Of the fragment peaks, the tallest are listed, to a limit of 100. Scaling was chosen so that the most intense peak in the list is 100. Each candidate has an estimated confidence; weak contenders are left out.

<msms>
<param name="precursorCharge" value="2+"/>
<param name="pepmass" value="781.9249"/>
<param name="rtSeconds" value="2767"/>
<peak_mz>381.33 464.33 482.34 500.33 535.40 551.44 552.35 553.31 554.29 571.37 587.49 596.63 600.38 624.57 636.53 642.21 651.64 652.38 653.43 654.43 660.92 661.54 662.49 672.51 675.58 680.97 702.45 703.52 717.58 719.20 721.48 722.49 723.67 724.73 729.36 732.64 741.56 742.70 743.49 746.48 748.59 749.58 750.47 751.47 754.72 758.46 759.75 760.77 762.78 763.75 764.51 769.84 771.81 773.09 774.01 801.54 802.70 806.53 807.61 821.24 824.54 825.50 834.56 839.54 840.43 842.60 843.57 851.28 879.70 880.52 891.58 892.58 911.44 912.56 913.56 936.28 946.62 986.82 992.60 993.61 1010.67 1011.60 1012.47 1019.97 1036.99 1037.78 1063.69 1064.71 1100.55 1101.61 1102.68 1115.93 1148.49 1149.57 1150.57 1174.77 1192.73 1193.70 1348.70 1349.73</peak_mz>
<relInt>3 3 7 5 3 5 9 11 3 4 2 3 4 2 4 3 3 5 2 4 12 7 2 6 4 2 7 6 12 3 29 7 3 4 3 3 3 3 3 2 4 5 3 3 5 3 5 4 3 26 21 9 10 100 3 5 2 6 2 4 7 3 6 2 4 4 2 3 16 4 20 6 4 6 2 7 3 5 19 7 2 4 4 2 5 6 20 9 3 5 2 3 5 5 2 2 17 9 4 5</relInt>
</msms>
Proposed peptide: ELKEATGLPAATSFK - very strong
Modifications: none; Precursor mass error: +0.0 ppm; Intensity explained: 48%; Backbone bonds with an ion: 10 of 14; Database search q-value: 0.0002; Precursor neutral mass: 1561.835 Da
Fragment ions:
* 381.33 = y3
* 464.33 = y4-H2O
* 500.33 = b4
* 535.40 = y5-H2O
* 553.31 = y5 or b5-H2O
* 571.37 = b5
* 654.43 = b6-H2O
* 660.92 = y13 2+
* 672.51 = b6
* 717.58 = y14 2+
* 721.48 = y7
* 722.49 = y7 isotope
* 773.09 = precursor-H2O 2+
* 824.54 = b8-H2O
* 834.56 = y8
* 842.60 = b8
* 843.57 = b8 isotope
* 891.58 = y9
* 892.58 = y9 isotope
* 992.60 = y10
* 1010.67 = b10
* 1063.69 = y11
* 1064.71 = y11 isotope
* 1174.77 = y12-H2O
* 1192.73 = y12
* 1193.70 = y12 isotope

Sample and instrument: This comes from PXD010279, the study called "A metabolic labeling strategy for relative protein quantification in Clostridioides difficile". Sample: Clostridioides difficile 630. Recorded for this sample: strain: 630Δerm; material: cells; extract: cytosolic protein fraction; medium: brain heart infusion (BHI) complex medium; time: late exponential phase; internal standard: 15N-labelled cells grown on 15N-CDCM. The proteins had been digested by trypsin. Measured on LTQ Orbitrap Velos (CID). MS2 resolution: low (0.5 m/z tolerance).